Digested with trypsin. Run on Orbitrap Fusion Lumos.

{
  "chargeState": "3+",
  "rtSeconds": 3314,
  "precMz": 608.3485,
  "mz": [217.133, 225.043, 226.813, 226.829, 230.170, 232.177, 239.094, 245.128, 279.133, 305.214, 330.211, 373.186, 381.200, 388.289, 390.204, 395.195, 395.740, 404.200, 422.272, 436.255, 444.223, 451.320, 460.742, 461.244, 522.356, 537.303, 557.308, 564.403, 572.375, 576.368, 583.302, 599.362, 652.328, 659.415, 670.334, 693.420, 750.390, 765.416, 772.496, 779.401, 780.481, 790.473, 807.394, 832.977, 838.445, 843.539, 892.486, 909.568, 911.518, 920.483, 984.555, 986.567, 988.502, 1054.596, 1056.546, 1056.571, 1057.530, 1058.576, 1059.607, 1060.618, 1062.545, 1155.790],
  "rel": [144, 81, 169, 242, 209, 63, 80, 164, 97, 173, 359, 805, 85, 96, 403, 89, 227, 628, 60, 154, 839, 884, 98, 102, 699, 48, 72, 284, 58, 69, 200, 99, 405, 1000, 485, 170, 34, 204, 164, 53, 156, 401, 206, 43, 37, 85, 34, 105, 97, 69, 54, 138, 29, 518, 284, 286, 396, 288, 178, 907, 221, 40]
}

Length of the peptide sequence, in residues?
The peptide is 11 residues long.

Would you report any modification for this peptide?
Yes, namely a TMTpro tag on the N-terminus and a TMTpro tag on K11.

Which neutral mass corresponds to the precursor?
The value is 1822.024 Da, the product of (m/z − 1.00728) and 3.

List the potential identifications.
[+304.2071]-YDSHLLPGGQK[+304.2071]
ID confidence: 99%

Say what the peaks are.
305.214 intact tag; 395.195 b4-H2O^2; 395.740 y5^2; 404.200 b4^2; 451.320 y1; 460.742 b5^2; 461.244 b5^2 M+1; 583.302 b2; 652.328 b3-H2O; 670.334 b3; 693.420 y4; 779.401 a4; 790.473 y5; 807.394 b4; 892.486 a5; 920.483 b5